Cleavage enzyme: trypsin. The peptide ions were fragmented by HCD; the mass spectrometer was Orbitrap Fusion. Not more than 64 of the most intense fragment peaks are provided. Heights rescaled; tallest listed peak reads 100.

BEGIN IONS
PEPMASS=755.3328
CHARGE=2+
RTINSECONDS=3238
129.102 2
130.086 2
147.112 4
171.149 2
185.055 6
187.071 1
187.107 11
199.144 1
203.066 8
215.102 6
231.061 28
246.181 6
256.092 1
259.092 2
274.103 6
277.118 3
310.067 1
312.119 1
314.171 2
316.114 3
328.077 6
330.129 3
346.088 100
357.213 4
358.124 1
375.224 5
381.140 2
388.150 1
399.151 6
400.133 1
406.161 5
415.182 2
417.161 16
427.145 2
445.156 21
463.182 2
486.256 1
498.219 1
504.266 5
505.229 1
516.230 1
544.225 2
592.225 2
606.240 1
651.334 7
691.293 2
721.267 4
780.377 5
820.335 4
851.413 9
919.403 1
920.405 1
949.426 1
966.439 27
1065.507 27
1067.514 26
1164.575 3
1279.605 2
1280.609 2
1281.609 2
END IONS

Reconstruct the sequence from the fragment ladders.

At charge 2+, a precursor m/z of 755.3328 gives a neutral mass of 1508.651 Da.

y ions in order from the C-terminus, measured from water plus a proton (19.018):
y1 147.112: +128.094 = K
y2 246.181: +99.069 = V
y3 375.224: +129.043 = E
y4 504.266: +129.042 = E
y5 651.334: +147.068 = F
y6 780.377: +129.043 = E
y7 851.413: +71.036 = A
y8 966.439: +115.026 = D
y9 1065.507: +99.068 = V
y10 1164.575: +99.068 = V
y11 1279.605: +115.030 = D
The whole peptide (MH+) lies 230.05 above the last y ion, matching a gap consistent with D + D

Stepping through the b ions from the N-terminus, beginning from a proton (1.007):
b2 231.061: +230.054 = a gap consistent with D + D
b3 346.088: +115.027 = D
b4 445.156: +99.068 = V
b5 544.225: +99.069 = V

Together the steps give [gap 230.054]DVVDAEFEEVK, with each open stretch written as its mass.

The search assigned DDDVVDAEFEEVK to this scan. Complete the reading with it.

DD accounts for the 230.054 gap (calc. 230.054).
Total: 1508.652 Da calculated, 1508.651 Da from the precursor.

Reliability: secure, 99%
Annotated peaks: {"b3": 346.088, "b2": 231.061, "y9": 1065.507, "y8": 966.439, "b4": 445.156, "a4": 417.161, "int(DV-CO)": 187.107, "y7": 851.413, "a2": 203.066, "y5": 651.334, "b3-H2O": 328.077, "int(DV)": 215.102, "y2": 246.181, "y3": 375.224, "y6": 780.377, "y4": 504.266, "int(EFE)": 406.161, "y1": 147.112, "y3-H2O": 357.213, "int(DAE)": 316.114, "int(EF)": 277.118, "int(DDV)": 330.129, "y10": 1164.575, "y1-NH3": 130.086, "int(DAEF)": 463.182, "b5": 544.225, "b4-H2O": 427.145, "int(VV-CO)": 171.149, "y1-H2O": 129.102, "int(EE)": 259.092, "int(DVV)": 314.171, "int(VDAE)": 415.182, "y11 iso2": 1281.609, "y11 iso1": 1280.609, "y11": 1279.605, "a5": 516.230, "int(FEEV)": 505.229, "y4-H2O": 486.256, "int(EFE-H2O)": 388.150, "int(DA)": 187.071, "int(VV)": 199.144}